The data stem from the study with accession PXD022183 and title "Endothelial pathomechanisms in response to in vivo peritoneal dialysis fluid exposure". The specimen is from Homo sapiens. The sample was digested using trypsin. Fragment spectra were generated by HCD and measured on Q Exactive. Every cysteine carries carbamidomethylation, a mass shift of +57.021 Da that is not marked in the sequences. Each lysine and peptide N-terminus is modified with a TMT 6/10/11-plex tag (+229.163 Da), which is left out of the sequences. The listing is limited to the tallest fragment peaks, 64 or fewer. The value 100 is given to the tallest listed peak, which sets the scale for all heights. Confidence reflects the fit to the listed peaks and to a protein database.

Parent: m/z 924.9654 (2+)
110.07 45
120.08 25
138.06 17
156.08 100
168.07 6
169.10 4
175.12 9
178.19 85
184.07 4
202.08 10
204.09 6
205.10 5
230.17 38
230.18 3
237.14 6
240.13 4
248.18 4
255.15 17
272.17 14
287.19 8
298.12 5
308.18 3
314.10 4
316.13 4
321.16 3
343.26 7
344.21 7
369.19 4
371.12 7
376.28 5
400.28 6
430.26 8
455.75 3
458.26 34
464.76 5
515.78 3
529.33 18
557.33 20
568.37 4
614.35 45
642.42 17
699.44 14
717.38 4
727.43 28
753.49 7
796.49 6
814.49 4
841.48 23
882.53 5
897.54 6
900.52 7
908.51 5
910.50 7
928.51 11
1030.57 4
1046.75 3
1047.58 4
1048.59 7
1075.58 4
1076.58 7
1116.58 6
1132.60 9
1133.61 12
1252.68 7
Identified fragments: 110.07 (H immonium) | 120.08 (F immonium) | 156.08 (y1) | 184.07 (internal NS-H2O) | 202.08 (internal NS) | 205.10 (internal FG) | 230.17 (whole tag) | 237.14 (y2-H2O) | 255.15 (y2) | 287.19 (b1) | 316.13 (internal GGSN) | 344.21 (b2) | 369.19 (y3) | 430.26 (a3) | 458.26 (b3) | 529.33 (a4) | 557.33 (b4) | 614.35 (b5) | 699.44 (a6) | 727.43 (b6) | 841.48 (b7) | 900.52 (a8) | 910.50 (b8-H2O) | 928.51 (b8) | 1047.58 (a9) | 1075.58 (b9) | 1132.60 (b10) | 1133.61 (b10 13C)
Putative IDs:
* GGNVGINSFGFGGSNVH | high
Mods: only the fixed ones
Calculated monoisotopic mass: 1847.9117 Da
Explained intensity: 64%
Backbone bonds with an ion: 13 of 16
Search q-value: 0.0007
Protein: Fatty acid synthase (FASN, P49327)
Location: 385-401
Measured neutral mass: 1847.916 Da
Termini: one end was not made by the enzyme
Stretches of unproven order: F11-S14